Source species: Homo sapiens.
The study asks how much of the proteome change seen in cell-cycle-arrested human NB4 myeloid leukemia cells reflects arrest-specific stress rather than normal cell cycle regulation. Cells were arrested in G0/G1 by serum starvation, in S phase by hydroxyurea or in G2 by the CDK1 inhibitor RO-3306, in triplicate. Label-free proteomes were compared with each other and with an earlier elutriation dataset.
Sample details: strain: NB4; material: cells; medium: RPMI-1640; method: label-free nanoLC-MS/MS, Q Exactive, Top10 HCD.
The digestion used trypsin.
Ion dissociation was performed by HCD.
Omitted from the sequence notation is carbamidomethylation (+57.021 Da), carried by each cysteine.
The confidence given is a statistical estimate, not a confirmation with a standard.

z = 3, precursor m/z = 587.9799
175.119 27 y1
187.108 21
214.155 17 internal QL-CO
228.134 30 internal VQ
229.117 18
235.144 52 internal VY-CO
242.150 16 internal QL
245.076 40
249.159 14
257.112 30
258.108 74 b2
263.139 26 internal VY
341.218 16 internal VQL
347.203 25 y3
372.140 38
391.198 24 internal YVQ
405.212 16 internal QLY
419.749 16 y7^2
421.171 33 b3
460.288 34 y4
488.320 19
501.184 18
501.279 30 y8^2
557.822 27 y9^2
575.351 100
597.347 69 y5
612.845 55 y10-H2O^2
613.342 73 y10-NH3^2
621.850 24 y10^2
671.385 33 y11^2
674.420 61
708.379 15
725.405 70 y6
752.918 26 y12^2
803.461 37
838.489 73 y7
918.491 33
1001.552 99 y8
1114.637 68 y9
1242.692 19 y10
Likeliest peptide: [+43.0058]-DVYVQLYLQHLTAR
Chance of being right: 0.99
Runners-up: none
PTMs: carbamylation on the N-terminus | Calculated mass: 1760.9210 Da | Cleavages seen: 11 of 13 | Neutral mass: 1760.918 Da